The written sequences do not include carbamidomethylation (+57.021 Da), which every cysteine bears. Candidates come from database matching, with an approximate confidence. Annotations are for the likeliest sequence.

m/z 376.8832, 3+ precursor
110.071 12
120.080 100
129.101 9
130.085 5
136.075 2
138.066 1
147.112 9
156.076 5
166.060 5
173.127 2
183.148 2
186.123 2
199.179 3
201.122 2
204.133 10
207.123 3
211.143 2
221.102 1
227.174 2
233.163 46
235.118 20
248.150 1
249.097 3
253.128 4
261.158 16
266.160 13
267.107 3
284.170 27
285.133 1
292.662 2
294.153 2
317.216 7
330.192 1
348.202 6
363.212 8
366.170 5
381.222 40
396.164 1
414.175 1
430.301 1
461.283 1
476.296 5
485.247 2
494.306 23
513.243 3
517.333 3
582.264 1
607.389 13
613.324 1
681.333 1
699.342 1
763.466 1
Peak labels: 147.112 = y1, 204.133 = y2, 317.216 = y3, 430.301 = y4, 517.333 = y5, 763.466 = y7, 513.243 = b4, 699.342 = b6, 129.101 = y1-18, 130.085 = y1-17, 186.123 = y2-18, 681.333 = b6-18, 201.122 = a2, 485.247 = a4, 396.164 = internal-EHF-18, 414.175 = internal-EHF, 110.071 = H immonium, 120.080 = F immonium
First choice: VEHFVSILGK
Posterior probability: 0.99
Could also be: nothing close
PTMs: none | Theoretical neutral mass: 1127.6339 Da | Explained intensity: 39% | Backbone bonds with an ion: 7 of 9 | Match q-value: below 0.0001 | Precursor neutral mass: 1127.628 Da | Order taken from the database: V1-H3

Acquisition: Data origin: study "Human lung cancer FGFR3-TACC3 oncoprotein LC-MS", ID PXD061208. Origin (species): Homo sapiens. Sample details: strain: A549; material: cell lysate immunoprecipitate; extract: anti-FLAG immunoprecipitation. Enzyme used for proteolysis: trypsin. Measured on Orbitrap Exploris 480 (HCD).